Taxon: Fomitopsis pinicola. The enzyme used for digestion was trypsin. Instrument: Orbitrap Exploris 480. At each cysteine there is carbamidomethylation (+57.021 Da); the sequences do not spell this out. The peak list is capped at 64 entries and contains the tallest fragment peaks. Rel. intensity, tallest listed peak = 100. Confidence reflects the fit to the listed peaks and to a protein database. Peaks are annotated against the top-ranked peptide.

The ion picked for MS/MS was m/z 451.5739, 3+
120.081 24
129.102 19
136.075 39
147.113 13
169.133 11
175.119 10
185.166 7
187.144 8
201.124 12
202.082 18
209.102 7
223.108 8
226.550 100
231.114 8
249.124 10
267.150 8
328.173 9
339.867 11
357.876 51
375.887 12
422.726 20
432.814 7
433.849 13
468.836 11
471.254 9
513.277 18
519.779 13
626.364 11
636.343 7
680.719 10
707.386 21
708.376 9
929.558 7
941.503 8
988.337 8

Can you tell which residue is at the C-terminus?
R, arginine.

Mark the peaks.
  175.119 y1 +R
  636.343 y6
  707.386 y7 +A
  422.726 y8^2 +H
  941.503 y9 +P
  471.254 y9^2
  519.779 y10^2 +P
  202.082 b2 +SN
  120.081 imm(F)

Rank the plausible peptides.
SNIPPHAFGASVR [near certain, 99%]

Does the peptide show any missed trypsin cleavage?
Missed cleavages: none.

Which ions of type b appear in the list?
b2.

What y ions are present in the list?
y1, y6, y7, y8, y9 and y10.